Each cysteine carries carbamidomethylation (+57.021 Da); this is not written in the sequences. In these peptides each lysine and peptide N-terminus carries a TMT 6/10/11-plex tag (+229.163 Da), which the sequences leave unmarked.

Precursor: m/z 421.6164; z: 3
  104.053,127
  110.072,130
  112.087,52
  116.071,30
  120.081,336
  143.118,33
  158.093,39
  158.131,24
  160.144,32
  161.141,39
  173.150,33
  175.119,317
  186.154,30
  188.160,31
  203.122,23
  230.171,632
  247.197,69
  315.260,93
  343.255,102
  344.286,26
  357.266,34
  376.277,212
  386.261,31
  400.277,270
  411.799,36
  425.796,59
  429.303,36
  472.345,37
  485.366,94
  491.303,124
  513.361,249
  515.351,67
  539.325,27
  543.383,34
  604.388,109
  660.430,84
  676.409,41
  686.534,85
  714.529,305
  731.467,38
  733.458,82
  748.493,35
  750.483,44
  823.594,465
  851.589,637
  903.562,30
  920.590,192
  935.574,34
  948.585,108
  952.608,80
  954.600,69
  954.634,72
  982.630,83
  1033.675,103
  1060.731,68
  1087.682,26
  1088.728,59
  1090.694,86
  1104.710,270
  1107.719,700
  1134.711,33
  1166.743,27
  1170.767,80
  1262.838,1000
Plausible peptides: {"IGIFAKR": 0.99}
Theoretical neutral mass: 1261.8276 Da
Mass error: -0.2 ppm
Share of listed intensity explained: 45%
Neutral mass: 1261.827 Da
Residues whose order the peaks leave open: none
Identified fragments: 175.119 -> y1; 750.483 -> y4; 920.590 -> y6; 343.255 -> b1; 400.277 -> b2; 513.361 -> b3; 660.430 -> b4; 731.467 -> b5; 1088.728 -> b6; 158.093 -> y1-NH3; 515.351 -> y2-NH3; 733.458 -> y4-NH3; 903.562 -> y6-NH3; 315.260 -> a1; 485.366 -> a3; 1060.731 -> a6; 1262.838 -> precursor; 112.087 -> immonium R-NH3; 120.081 -> immonium F; 230.171 -> intact tag

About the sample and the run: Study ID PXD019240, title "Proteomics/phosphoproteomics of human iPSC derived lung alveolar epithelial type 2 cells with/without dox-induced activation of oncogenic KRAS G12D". The sample derives from Homo sapiens. Recorded for this sample: strain: iPSC line with NKX2-1 GFP and SFTPC tdTomato reporters; material: iPSC-derived alveolar epithelial type 2 cells; genotype: doxycycline-inducible KRAS G12D in AAVS1; extract: whole proteome; tmt mix: doxycycline vs vehicle. Protein cleavage by trypsin. Spectra were acquired on Q Exactive HF-X. These are deconvoluted peaks, so an ion of higher charge, the precursor included, can appear at its 1+ m/z.